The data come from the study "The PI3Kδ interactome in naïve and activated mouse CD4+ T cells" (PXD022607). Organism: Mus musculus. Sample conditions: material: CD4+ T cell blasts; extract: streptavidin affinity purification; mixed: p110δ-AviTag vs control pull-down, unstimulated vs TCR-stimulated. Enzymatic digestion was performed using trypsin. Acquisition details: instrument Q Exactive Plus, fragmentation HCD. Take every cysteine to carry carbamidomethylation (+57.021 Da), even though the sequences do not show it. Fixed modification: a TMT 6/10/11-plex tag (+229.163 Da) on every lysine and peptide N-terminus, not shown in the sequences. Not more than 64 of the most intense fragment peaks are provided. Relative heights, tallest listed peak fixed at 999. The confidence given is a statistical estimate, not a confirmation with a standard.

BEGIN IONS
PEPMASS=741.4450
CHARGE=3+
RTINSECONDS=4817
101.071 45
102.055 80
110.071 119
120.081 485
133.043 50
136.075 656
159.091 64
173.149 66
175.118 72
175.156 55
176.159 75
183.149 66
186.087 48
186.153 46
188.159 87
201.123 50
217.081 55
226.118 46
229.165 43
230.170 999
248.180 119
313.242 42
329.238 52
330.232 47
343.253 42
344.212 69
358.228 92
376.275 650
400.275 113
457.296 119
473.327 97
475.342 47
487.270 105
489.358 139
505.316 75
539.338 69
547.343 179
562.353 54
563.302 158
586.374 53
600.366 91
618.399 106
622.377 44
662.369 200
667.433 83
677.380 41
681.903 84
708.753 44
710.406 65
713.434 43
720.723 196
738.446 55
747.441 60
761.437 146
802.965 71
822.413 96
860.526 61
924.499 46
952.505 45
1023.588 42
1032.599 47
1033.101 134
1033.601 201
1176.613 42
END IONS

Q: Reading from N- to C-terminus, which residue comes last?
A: K = lysine.

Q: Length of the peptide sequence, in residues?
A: It contains 12 residues.

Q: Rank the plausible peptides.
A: QELIKEYLELEK
Estimated probability: 99%
Other contenders: none in contention

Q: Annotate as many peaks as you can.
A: 230.17 cleaved tag | 136.08 immonium Y | 376.28 y1+ | 618.40 y3+ | 487.27 b2+ | 358.23 b1+ | 681.90 b7++ | 102.06 immonium E | 505.32 y2+ | 802.97 b9++ | 860.53 y5+ | 747.44 y4+ | 738.45 b8++ | 330.23 a1+ | 101.07 immonium Q | 713.43 b4+ | 1023.59 y6+

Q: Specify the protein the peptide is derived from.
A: Protein HEXIM1 (Hexim1, Q8R409), residues 282 to 293.